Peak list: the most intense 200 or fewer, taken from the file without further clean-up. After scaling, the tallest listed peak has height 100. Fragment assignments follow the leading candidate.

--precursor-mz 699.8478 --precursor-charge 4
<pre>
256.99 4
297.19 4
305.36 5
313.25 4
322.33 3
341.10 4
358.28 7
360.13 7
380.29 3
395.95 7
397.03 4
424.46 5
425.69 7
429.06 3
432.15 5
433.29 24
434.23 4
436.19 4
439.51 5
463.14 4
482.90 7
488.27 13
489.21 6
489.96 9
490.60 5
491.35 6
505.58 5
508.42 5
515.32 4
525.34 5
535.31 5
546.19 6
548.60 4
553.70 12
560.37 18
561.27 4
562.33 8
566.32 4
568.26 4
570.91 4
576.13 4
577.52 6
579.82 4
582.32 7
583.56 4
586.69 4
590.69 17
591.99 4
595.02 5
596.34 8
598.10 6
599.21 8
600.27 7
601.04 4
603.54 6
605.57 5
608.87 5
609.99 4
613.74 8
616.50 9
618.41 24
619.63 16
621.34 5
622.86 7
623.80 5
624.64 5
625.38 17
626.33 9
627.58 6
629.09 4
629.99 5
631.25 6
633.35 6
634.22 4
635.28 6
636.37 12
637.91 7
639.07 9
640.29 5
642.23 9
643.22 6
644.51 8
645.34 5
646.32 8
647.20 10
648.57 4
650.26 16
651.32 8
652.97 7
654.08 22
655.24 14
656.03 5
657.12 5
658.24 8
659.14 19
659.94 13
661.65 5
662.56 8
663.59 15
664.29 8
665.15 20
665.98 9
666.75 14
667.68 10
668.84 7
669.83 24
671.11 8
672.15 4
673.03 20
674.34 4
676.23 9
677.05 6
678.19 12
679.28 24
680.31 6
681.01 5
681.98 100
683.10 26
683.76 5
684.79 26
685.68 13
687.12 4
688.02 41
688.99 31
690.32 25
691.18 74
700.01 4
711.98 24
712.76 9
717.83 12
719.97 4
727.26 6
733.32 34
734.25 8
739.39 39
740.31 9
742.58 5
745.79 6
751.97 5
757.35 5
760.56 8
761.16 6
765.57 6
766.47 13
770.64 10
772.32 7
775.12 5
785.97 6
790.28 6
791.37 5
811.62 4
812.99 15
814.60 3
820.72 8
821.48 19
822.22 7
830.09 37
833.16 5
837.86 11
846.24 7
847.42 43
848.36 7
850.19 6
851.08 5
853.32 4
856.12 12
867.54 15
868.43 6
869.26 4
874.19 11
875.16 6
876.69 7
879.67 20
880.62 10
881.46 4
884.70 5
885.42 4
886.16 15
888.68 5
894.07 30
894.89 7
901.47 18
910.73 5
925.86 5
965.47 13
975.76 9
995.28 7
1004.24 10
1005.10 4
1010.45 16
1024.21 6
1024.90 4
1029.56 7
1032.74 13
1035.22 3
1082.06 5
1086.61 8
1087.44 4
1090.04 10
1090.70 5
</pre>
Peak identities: y4 at 488.27; y5 at 625.38; y7 at 739.39; y8 at 867.54; y13²⁺ at 688.02; y15²⁺ at 830.09; y16²⁺ at 894.07; y17²⁺ at 975.76; y18²⁺ at 1004.24; y19²⁺ at 1032.74; y20²⁺ at 1090.04; b1 at 433.29; b3 at 618.41; b4 at 733.32; b6 at 847.42; b7 at 1010.45; b10²⁺ at 711.98; b14²⁺ at 901.47; b15²⁺ at 965.47; b18²⁺ at 1086.61; y5+i at 626.33; b4+i at 734.25; y7+i at 740.31; b6+i at 848.36; y8+i at 868.43
Match: [TMTpro]-QGQDGGYQQRPPGQQQGGHQQGR
Assignment confidence: secure, 99%
PTMs: a TMTpro tag on the N-terminus
Chemical formula: C108[13C]7H179N41[15N]2O39
Calculated monoisotopic mass: 2795.3521 Da
Precursor mass error: +3.6 ppm
Share of listed intensity explained: 24%
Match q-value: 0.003
Order taken from the database: G2-Q3, Q9-R10, P11-Q14, Q20-R23

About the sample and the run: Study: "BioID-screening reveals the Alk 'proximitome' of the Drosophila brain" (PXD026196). Organism(s): Drosophila melanogaster. The study maps proteins in proximity to the receptor tyrosine kinase Alk in the Drosophila larval brain by in vivo proximity labelling with BirA*, TurboID and miniTurbo fused to endogenous Alk via CRISPR/Cas9 knock-in. Biotinylated proteins were enriched on streptavidin and quantified by multiplexed TMTpro LC-MS/MS against control brains. Sample details: material: larval brain; extract: streptavidin pull-down of biotinylated proteins. Protease for the digest: trypsin. The mass spectrometer used was Orbitrap Fusion Lumos, with CID as the fragmentation method. Fragment m/z values are accurate only to about 0.5.